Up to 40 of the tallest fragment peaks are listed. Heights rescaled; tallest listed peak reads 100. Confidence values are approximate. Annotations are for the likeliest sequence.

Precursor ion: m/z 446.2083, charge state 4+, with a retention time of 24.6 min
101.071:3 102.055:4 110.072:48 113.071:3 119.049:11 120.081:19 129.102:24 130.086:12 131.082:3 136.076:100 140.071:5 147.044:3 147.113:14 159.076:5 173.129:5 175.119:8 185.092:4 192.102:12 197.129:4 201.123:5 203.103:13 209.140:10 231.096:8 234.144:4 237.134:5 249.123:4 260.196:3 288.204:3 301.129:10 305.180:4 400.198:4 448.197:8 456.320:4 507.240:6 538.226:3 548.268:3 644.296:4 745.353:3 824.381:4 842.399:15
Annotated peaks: 147.113 = y1, 234.144 = y2, 305.180 = y3, 507.240 = y5, 644.296 = y6, 745.353 = y7, 249.123 = y7^3, 842.399 = y8, 129.102 = y1-18, 130.086 = y1-17, 824.381 = y8-18, 131.082 = int(AS-28), 159.076 = int(AS), 197.129 = int(VP), 203.103 = int(TE-28), 209.140 = int(HV-28), 231.096 = int(TE), 237.134 = int(HV), 301.129 = int(YH), 400.198 = int(YHV), 448.197 = int(FYH), 538.226 = int(PTHSD), 102.055 = immonium E, 110.072 = immonium H, 120.081 = immonium F, 136.076 = immonium Y
Best candidate: YTEFYHVPTHSDASK, probability 99%
Mods: none; Chemical formula: C81H112N20O26; Error: -0.9 ppm; Explained intensity: 82%; Bonds covered: 7 of 14; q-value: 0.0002; Measured neutral mass: 1780.804 Da; Order not shown by the fragments: Y1-V7, S11-D12

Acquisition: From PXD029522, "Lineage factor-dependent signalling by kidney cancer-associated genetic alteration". The origin of the sample is Homo sapiens. RIME (rapid immunoprecipitation mass spectrometry of endogenous proteins) was used to define the chromatin-associated interactomes of the renal lineage factor PAX8 and the oncogenic factor HIF2A in the metastatic clear cell renal cell carcinoma line 786-M1A. Pull-downs with PAX8 or HIF2A antibodies were compared with rabbit IgG controls, four replicates each. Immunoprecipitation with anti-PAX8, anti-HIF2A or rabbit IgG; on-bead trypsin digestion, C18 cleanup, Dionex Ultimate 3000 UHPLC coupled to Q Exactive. Recorded for this sample: material: cells; health: clear cell renal cell carcinoma; treatment: anti-PAX8 pull-down. Digest: trypsin. Instrument: Q Exactive; fragmentation: HCD.